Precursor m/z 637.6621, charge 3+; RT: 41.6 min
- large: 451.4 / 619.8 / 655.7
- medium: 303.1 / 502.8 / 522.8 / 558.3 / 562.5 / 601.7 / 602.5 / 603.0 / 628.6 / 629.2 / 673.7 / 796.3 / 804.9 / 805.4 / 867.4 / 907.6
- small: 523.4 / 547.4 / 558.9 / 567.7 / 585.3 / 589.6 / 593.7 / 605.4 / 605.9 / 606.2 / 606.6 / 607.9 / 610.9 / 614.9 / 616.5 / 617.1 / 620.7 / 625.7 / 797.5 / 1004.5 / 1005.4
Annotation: {"y2 +QR": 303.1, "y6": 796.3, "y7 +A": 867.4, "y8 +H": 1004.5, "y8^2": 502.8, "y10^2 +TV": 603.0, "b6": 907.6, "b7^2 +H": 522.8, "b8^2 +A": 558.3, "b12^2": 804.9, "y6+i": 797.5, "y8+i": 1005.4}
Leading candidate: (tmtpro)-GLMTTVHAYTNDQR
Confidence in the match: 90%
Alternatives: none found
Taxon: Streptomyces formicae | Observed mass: 1909.964 Da | Order taken from the database: G1-T4, T5-V6, Y9-D12, Q13-R14

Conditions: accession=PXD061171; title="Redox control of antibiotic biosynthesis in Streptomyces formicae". Sample source (organism): Streptomyces formicae. Experimental condition: material: whole-cell biomass; medium: SFM agar; time: 5 days growth. Digest: trypsin. The instrument was Orbitrap Eclipse, and the fragmentation method was CID. MS2 resolution: low (0.5 m/z tolerance).